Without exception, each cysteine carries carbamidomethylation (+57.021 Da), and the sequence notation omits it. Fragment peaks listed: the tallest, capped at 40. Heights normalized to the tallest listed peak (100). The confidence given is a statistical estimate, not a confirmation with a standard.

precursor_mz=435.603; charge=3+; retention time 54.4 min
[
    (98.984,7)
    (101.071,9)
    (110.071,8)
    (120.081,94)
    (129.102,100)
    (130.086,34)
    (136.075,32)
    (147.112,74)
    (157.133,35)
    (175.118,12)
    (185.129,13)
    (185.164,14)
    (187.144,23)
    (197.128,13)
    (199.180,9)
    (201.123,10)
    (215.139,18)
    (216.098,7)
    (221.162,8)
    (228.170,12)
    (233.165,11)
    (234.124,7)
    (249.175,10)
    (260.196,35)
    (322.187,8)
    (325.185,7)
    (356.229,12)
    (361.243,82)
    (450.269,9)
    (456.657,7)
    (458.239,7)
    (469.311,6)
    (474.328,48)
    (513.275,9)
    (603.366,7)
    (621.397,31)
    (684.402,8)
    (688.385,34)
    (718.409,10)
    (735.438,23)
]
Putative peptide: VKQLTNFITLK (confidence 99%)
Modified residues: none
Chemical formula: C61H105N15O16
Share of listed intensity explained: 72%
Cleavages seen: 10 of 10
Protein match: PurE domain-containing protein (100122105, A0A7M7G957)
Residues: 399-409
Neutral mass: 1303.787 Da
Fragment ions:
mz,ion
101.071,immonium Q
120.081,immonium F
129.102,y1-H2O
130.086,y1-NH3
147.112,y1
187.144,int(LT-CO)
197.128,int(LT-H2O)
215.139,int(LT)
216.098,int(TN)
228.170,b2
260.196,y2
356.229,b3
361.243,y3
469.311,b4
474.328,y4
603.366,y10^2+
621.397,y5
684.402,b6
718.409,y6-NH3
735.438,y6

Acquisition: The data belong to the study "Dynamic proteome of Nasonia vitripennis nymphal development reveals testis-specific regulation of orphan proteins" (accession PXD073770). Source species: Nasonia vitripennis. The digestion used trypsin. These spectra were measured on Q Exactive HF.